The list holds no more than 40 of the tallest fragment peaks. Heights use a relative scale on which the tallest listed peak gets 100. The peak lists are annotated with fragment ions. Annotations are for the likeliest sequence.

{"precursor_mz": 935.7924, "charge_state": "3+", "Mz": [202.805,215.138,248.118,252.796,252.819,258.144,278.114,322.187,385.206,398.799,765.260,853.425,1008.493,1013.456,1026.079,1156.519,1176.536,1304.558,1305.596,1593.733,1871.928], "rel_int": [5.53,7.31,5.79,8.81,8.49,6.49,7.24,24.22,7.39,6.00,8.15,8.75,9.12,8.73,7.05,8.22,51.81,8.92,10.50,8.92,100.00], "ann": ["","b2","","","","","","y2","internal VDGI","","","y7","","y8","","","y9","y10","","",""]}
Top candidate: TIMGYLPVLEVDGIQYC(cam)ESMAIFR
Confidence in the match: 90%
Calculated mass: 2804.3587 Da; Mass error: -1.2 ppm; Intensity explained: 37%; Cleavages seen: 6 of 23; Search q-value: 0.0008; From protein: glutathione transferase (NEMVEDRAFT_v1g236609, A7RT47); Residues: 48-71; Organism: Nematostella vectensis; Neutral mass: 2804.355 Da

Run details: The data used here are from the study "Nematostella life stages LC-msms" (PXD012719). Organism: Nematostella vectensis. Cleaved with trypsin. The mass spectrometer used for acquisition was Q Exactive. Processing: isotope clusters collapsed and converted to charge 1; other peaks left as measured.